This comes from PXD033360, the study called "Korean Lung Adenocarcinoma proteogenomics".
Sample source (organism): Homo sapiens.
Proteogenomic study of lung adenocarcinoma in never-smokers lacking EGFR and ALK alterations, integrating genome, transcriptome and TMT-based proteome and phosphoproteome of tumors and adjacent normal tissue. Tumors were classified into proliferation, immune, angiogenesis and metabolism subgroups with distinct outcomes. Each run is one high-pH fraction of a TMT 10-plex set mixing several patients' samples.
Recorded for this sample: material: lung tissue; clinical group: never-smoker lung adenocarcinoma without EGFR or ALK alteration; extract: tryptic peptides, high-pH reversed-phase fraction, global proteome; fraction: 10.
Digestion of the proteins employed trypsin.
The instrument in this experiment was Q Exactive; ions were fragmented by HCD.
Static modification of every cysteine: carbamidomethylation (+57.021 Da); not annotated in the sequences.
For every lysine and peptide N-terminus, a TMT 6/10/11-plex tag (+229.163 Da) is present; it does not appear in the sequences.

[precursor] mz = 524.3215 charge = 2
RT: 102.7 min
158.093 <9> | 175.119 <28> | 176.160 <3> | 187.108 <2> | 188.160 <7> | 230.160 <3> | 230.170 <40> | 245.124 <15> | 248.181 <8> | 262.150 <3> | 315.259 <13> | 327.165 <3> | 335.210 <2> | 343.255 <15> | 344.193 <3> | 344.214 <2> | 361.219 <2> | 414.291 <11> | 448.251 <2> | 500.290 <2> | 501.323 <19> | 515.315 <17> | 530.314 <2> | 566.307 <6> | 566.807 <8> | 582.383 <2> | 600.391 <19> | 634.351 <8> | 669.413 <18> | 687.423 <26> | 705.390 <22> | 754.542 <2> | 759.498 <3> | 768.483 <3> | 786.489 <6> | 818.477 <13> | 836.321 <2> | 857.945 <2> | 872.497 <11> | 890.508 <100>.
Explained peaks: 230.170 = tag ion; 175.119 = y1; 687.423 = b5; 705.390 = y7; 501.323 = b3; 600.391 = b4; 669.413 = b5-18; 515.315 = parent-18^2; 343.255 = b1; 245.124 = y2-17; 315.259 = a1; 414.291 = b2; 158.093 = y1-17; 634.351 = y6; 786.489 = b6; 768.483 = b6-18; 344.193 = y3-17; 262.150 = y2; 361.219 = y3; 448.251 = y4; 187.108 = int SV; 582.383 = b4-18
Proposed sequence: LASVSVSR
Est. probability: 99%
Competing matches: n/a
Calculated mass: 1046.6287 Da; Backbone bonds with an ion: 7 of 7; Protein: IgGFc-binding protein (FCGBP, Q9Y6R7); Location: 5325-5332; Species: Homo sapiens; Observed mass: 1046.628 Da; Order not shown by the fragments: none